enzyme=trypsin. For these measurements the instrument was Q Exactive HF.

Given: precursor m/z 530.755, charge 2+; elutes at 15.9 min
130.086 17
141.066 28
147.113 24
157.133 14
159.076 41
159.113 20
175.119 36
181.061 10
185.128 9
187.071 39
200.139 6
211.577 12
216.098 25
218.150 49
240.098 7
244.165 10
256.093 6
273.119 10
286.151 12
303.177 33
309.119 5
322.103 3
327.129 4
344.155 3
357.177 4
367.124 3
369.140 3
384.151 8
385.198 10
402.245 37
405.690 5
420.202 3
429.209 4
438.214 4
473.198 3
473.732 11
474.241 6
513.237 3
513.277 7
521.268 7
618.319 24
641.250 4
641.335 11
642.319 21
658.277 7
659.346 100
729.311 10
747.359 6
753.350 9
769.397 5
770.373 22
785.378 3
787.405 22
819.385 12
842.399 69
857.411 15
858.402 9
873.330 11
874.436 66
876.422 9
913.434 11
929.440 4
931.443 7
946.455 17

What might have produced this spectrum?
GESQQEVQR
Certainty: 99%
Lower-ranked matches: -

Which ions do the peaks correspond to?
175.119 -> y1; 303.177 -> y2; 402.245 -> y3; 659.346 -> y5; 787.405 -> y6; 874.436 -> y7; 187.071 -> b2; 286.151 -> y2-NH3; 513.277 -> y4-H2O; 641.335 -> y5-H2O; 642.319 -> y5-NH3; 769.397 -> y6-H2O; 770.373 -> y6-NH3; 385.198 -> y6-H2O++; 857.411 -> y7-NH3; 429.209 -> y7-NH3++; 256.093 -> b3-H2O; 384.151 -> b4-H2O; 641.250 -> b6-H2O; 159.076 -> a2; 216.098 -> internal SQ; 344.155 -> internal SQQ; 357.177 -> internal QEV; 473.198 -> internal ESQQ
Probably mixed in: LAQEREDAK, charge 2, m/z 530.28; its peaks: 147.113 -> y1; 185.128 -> b2; 218.150 -> y2; 618.319 -> y5; 747.359 -> y6; 842.399 -> b7; 913.434 -> b8; 946.455 -> y8